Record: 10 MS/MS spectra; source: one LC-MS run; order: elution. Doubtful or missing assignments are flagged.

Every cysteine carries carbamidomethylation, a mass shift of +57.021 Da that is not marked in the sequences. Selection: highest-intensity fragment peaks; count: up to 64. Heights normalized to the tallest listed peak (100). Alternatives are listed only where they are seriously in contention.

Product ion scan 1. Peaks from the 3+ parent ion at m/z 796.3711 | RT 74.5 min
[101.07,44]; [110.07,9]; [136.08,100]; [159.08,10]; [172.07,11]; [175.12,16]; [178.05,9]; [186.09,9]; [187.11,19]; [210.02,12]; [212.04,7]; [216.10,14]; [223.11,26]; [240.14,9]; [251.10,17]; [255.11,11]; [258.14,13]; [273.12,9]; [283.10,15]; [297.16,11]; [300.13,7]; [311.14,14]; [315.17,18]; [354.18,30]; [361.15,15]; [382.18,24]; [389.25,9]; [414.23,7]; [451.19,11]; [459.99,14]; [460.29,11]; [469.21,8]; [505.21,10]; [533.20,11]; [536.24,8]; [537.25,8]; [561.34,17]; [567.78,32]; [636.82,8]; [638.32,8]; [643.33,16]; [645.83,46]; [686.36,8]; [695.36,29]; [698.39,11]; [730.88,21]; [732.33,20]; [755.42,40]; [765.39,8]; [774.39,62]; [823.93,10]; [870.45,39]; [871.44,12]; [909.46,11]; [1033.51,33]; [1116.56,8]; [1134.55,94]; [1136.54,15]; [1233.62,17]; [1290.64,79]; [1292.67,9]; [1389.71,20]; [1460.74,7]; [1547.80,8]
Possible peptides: unidentified

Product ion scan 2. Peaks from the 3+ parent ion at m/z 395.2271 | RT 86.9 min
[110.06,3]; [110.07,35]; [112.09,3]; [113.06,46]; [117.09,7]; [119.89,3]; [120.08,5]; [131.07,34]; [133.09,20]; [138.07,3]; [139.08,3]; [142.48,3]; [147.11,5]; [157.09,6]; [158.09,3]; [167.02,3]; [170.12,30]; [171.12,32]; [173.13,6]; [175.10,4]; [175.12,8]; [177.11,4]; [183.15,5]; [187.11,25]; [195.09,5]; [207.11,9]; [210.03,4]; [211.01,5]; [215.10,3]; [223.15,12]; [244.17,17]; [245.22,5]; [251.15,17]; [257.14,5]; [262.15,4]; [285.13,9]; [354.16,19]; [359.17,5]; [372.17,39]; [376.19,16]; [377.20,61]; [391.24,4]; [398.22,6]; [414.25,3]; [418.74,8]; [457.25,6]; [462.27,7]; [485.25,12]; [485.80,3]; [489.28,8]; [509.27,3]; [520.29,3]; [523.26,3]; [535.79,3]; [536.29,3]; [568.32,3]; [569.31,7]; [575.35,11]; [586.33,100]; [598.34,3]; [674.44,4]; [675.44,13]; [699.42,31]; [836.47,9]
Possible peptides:
1. ISFHLPINSR | 90%
PTMs: none
Theoretical neutral mass: 1182.6509 Da
Precursor mass error: +7.2 ppm
Taxon: Homo sapiens
Termini: one end was not made by the enzyme
Fragment annotation:
y5	586.33
int. SFH	372.17
immonium H	110.07
y6	699.42
int. SFH-H2O	354.16
y3	376.19
b4	485.25
y7	836.47
y7++	418.74
y1	175.12
y4	489.28
y5-NH3	569.31
a4	457.25
a2	173.13
int. FHL	398.22
immonium F	120.08
y3-NH3	359.17
y2	262.15
y9++ isotope	536.29
y5-H2O	568.32
y9++	535.79
immonium R-NH3	112.09
y1-NH3	158.09
b5	598.34

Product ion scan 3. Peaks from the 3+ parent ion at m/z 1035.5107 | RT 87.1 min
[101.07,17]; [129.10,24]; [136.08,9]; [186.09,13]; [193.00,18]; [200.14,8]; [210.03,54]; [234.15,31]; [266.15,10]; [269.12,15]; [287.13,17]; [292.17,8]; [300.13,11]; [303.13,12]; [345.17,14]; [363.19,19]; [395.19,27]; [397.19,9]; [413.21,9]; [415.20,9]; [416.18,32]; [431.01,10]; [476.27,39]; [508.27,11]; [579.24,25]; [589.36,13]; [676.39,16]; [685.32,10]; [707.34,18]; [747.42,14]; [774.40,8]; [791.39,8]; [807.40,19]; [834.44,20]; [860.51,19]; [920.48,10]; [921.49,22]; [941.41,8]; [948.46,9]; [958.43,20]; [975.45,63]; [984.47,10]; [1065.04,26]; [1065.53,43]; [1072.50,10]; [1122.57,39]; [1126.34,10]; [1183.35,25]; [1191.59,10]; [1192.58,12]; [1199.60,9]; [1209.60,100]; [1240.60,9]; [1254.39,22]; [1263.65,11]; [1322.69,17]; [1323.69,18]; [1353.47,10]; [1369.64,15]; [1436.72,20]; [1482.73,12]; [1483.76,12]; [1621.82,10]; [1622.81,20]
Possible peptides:
1. TGQEYKPGNPPAEIGQ(+0.98)NISSNSSASILESK | 60%
2. TGQEYKPGNPPAEIGQNISSNSSASILESK via the M+1 peak | 20%
3. TGQEYKPGNPPAEIGQN(+0.98)ISSNSSASILESK | 20%
Taxon: Homo sapiens
Fragment annotation (top candidate):
y12	1209.60
b9	975.45
y21++	1065.53
y4	476.27
y11	1122.57
b4	416.18
y2	234.15
int. PPAE	395.19
b5	579.24
y1-H2O	129.10
y9	921.49
y14	1436.72
y16	1622.81
b9-NH3	958.43
y3	363.19
y13 isotope	1323.69
b6	707.34
y13	1322.69
b3	287.13
immonium Q	101.07
y6	676.39
b13	1369.64
b3-H2O	269.12
y7	747.42
y3-H2O	345.17
y5	589.36
int. GQ	186.09
y12-NH3	1192.58
b14	1482.73
y25++	1263.65
b13++	685.32
int. PPA	266.15
b10	1072.50
y12-H2O	1191.59
y24++	1199.60
b12	1240.60
b18++	948.46
immonium Y	136.08
int. YK	292.17

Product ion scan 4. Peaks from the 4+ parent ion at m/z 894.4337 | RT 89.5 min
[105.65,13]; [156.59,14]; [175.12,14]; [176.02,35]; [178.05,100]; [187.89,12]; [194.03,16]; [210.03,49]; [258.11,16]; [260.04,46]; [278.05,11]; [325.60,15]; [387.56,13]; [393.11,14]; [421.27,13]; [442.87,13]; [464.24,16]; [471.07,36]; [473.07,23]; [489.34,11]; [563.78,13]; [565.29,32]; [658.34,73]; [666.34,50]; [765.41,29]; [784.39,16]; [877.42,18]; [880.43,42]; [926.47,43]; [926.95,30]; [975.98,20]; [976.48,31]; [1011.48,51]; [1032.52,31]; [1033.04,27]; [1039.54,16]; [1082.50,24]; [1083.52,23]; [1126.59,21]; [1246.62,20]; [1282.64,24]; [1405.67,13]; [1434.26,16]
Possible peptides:
1. TERPVNSAALSPN(+0.98)YDHVVLGGGQEAMDVTTTSTR | 80%
2. anything else | 20%
Fragment annotation:
y9	1011.48
y6	666.34
b9	926.47
y8	880.43
y5	565.29
b18++	976.48
b17++	926.95
y7	765.41
b19++	1033.04
y10	1082.50
b25++	1282.64
b11	1126.59
b16++	877.42
b10	1039.54
y4	464.24
b7	784.39
int. QE	258.11
y1	175.12
b27++	1405.67

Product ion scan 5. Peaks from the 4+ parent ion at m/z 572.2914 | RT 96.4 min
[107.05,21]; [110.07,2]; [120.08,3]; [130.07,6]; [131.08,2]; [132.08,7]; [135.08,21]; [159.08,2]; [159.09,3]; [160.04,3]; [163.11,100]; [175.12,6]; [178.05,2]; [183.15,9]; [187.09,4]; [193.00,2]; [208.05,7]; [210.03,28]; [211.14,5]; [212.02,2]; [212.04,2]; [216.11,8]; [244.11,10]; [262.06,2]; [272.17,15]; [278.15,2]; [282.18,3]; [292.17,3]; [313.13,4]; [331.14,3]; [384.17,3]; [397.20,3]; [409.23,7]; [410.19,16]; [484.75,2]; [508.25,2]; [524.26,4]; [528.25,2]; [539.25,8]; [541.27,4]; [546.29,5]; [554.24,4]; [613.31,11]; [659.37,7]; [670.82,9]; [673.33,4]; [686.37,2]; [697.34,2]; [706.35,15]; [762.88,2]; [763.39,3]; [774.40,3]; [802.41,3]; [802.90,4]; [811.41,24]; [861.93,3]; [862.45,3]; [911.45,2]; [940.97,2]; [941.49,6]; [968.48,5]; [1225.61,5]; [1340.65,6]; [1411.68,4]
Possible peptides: no confident match

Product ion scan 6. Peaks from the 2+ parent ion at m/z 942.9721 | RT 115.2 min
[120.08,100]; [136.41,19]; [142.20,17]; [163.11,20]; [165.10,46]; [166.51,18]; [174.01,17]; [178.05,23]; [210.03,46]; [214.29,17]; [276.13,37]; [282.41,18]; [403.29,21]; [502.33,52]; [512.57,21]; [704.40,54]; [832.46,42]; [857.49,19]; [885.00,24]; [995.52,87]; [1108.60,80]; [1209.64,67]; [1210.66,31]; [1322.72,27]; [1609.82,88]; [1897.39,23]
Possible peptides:
1. FQDGDLTLYQSN(+0.98)TILR | 98%
PTMs: deamidation on N12
Theoretical neutral mass: 1883.9265 Da
Precursor mass error: +1.7 ppm
Taxon: Homo sapiens
Fragment annotation:
immonium F	120.08
y14	1609.82
y8	995.52
y9	1108.60
y10	1209.64
y6	704.40
y4	502.33
y7	832.46
b2	276.13
y11	1322.72

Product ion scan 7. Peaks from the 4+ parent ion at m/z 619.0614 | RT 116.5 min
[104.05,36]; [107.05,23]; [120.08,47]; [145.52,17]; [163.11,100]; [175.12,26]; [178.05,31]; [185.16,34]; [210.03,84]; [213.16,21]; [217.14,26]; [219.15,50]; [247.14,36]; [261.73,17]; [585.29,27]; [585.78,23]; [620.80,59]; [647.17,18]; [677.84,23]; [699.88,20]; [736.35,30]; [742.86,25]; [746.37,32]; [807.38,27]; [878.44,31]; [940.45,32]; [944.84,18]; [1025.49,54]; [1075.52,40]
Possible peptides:
1. VFVLDEADVMIATQGHQDQSIR via the M+1 peak | 90%
PTMs: none
Theoretical neutral mass: 2471.2115 Da
Fragment annotation:
y11++	620.80
a2	219.15
immonium F	120.08
b2	247.14
immonium M	104.05
y8	940.45
y6	746.37
y10++	585.29
y1	175.12
y13++	742.86

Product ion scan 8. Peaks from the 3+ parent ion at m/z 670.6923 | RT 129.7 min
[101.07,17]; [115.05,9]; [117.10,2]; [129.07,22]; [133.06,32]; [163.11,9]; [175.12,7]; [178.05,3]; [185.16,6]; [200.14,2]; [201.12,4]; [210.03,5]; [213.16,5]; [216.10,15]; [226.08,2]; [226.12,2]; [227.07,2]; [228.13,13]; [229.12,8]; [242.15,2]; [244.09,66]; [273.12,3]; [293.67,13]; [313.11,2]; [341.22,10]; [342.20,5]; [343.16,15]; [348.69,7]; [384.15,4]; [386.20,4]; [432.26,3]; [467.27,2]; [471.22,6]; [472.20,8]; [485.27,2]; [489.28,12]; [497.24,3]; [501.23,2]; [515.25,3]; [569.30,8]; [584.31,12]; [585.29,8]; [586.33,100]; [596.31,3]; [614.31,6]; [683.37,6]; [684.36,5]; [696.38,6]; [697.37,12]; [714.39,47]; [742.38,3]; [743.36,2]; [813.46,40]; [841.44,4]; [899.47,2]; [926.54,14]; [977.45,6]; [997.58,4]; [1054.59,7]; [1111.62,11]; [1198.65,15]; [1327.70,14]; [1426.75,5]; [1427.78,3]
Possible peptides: no reliable match

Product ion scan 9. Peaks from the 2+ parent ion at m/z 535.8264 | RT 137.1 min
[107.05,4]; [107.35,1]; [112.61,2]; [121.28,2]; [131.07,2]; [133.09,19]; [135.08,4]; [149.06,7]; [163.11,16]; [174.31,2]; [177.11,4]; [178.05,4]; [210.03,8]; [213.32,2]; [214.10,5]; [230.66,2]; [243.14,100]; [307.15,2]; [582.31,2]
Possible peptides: no reliable match

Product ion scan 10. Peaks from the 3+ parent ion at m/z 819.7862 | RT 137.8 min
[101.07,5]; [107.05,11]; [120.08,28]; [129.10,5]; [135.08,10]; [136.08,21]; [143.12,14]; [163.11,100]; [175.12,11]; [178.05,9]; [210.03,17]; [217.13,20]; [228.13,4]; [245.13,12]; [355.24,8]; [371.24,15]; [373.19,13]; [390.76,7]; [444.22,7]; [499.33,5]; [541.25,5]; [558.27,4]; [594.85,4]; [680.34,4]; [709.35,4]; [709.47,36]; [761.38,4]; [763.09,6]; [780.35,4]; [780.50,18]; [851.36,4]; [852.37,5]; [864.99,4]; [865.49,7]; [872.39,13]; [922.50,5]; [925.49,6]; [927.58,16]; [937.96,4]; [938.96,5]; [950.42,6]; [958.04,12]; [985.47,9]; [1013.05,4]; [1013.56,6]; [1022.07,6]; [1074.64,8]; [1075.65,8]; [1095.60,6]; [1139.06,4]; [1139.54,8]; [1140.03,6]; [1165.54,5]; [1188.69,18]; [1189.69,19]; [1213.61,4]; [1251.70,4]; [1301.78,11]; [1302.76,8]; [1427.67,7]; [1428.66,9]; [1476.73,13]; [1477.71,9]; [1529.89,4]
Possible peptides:
1. GLPFQAN(+0.98)AQDIINFFAPLKPVR | 70%
2. GLPFQANAQ(+0.98)DIINFFAPLKPVR | 15%
3. anything else | 15%
Same sequence; the site is what is uncertain.
Taxon: Homo sapiens
Fragment annotation (top candidate):
y6	709.47
immonium F	120.08
y10 isotope	1189.69
y7	780.50
y10	1188.69
y8	927.58
y3	371.24
a2	143.12
int. PFQ	373.19
y17++	958.04
y1	175.12
y11	1301.78
y6++	355.24
b11-NH3	1139.54
y9 isotope	1075.65
y9	1074.64
int. PFQA	444.22
y7++	390.76
y19++	1095.60
y18++	1022.07
y18-NH3++	1013.56
y4	499.33
immonium Q	101.07
y16++	922.50
y15++	864.99
y18-H2O++	1013.05
y13	1529.89
y10++	594.85

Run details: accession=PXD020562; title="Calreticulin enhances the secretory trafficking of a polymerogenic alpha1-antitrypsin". Material from Homo sapiens was analysed. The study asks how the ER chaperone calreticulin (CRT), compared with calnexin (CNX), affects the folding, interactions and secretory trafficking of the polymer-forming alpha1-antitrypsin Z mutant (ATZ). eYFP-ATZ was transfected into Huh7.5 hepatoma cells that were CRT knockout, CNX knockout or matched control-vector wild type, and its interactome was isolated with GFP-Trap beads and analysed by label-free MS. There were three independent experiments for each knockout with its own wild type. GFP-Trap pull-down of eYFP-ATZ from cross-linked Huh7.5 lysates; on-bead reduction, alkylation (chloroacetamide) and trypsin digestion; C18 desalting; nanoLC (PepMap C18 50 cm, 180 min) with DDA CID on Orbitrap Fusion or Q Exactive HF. Experimental condition: strain: Huh7.5; material: hepatoma cells; treatment: transfected with eYFP-ATZ; extract: GFP-Trap pull-down of eYFP-ATZ. Cleaved with trypsin. MS/MS fragmentation: HCD.